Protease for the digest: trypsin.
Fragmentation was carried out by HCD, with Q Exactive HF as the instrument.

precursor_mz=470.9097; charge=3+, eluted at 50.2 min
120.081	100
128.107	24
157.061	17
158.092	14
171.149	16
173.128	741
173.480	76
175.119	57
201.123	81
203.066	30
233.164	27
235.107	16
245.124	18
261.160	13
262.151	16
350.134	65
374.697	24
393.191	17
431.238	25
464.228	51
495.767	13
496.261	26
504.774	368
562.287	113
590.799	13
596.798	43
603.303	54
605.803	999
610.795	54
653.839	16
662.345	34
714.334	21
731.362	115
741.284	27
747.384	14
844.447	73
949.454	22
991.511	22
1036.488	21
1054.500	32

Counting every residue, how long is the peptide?
Number of residues: 12.

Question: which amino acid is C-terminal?
R, arginine.

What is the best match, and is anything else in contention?
* SLSDFLQRAMSR (99%)

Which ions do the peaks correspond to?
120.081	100 [imm F]
128.107	24 [unassigned]
157.061	17 [unassigned]
158.092	14 [y1-NH3]
171.149	16 [unassigned]
173.128	741 [a2]
173.480	76 [unassigned]
175.119	57 [y1]
201.123	81 [b2]
203.066	30 [internal-SD]
233.164	27 [internal-FL-CO]
235.107	16 [unassigned]
245.124	18 [y2-NH3]
261.160	13 [internal-FL]
262.151	16 [y2]
350.134	65 [internal-SDF]
374.697	24 [y6++]
393.191	17 [y3]
431.238	25 [y7++]
464.228	51 [y4]
495.767	13 [y8-H2O++]
496.261	26 [y8-NH3++]
504.774	368 [y8++]
562.287	113 [y9++]
590.799	13 [unassigned]
596.798	43 [y10-H2O++]
603.303	54 [y5-NH3]
605.803	999 [y10++]
610.795	54 [unassigned]
653.839	16 [unassigned]
662.345	34 [y11++]
714.334	21 [unassigned]
731.362	115 [y6-NH3]
741.284	27 [unassigned]
747.384	14 [unassigned]
844.447	73 [y7-NH3]
949.454	22 [unassigned]
991.511	22 [y8-NH3]
1036.488	21 [unassigned]
1054.500	32 [unassigned]